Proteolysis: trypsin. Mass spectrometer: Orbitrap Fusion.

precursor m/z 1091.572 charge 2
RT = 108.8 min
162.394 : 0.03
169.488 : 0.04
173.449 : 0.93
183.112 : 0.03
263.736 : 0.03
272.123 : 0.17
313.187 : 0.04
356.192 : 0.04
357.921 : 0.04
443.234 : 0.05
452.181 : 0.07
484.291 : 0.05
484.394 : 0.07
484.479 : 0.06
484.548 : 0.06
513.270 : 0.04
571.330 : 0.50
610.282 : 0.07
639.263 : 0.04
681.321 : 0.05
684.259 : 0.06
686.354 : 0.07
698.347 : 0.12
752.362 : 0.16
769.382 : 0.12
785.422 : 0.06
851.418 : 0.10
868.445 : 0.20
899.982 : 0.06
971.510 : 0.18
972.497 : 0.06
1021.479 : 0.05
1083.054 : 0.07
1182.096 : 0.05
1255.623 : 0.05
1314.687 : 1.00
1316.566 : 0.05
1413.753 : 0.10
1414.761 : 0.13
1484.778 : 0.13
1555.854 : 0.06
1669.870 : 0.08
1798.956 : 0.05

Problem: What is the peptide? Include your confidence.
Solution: AAEIQNAAVPFVWVDGPNRK (0.99)

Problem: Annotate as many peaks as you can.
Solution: 1314.687 [y(11)]; 571.330 [y(5)]; 868.445 [b(9)]; 971.510 [y(8)]; 272.123 [b(3)]; 752.362 [b(8)-NH3]; 1484.778 [y(13)]; 1414.761 [y(12) isotope]; 769.382 [b(8)]; 698.347 [b(7)]; 1413.753 [y(12)]; 851.418 [b(9)-NH3]; 1669.870 [y(15)]; 610.282 [b(6)-NH3]; 1083.054 [p-NH3++]; 686.354 [y(6)]; 1555.854 [y(14)]; 785.422 [y(7)]; 681.321 [b(7)-NH3]; 513.270 [b(5)]; 356.192 [int IQN]

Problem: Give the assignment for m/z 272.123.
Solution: The peak at m/z 272.123 is the ion b(3), which here means the first 3 residues (AAE), charge 1+.

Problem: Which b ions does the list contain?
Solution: b3, b5, b7, b8 and b9.